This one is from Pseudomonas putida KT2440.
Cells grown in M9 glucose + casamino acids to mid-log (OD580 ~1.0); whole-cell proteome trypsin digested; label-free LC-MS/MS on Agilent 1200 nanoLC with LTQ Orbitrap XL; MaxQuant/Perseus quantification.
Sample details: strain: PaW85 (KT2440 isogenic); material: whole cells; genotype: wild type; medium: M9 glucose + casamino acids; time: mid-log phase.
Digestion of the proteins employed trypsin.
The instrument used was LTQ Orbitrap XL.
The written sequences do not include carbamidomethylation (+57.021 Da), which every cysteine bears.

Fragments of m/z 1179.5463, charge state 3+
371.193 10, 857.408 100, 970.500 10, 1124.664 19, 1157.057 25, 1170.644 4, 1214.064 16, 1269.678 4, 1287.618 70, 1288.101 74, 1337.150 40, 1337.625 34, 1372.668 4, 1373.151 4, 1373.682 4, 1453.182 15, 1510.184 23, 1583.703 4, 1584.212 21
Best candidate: IEQFDCAVFNGEYVTGDIDEAYLDRIEQAR, probability 60%
Measured neutral mass: 3535.617 Da
Ion assignments: 1287.62: y22++, 1337.15: y23++, 1157.06: y20++, 1510.18: y26++, 1214.06: y21++, 371.19: b3, 1583.70: y27++, 1372.67: y24++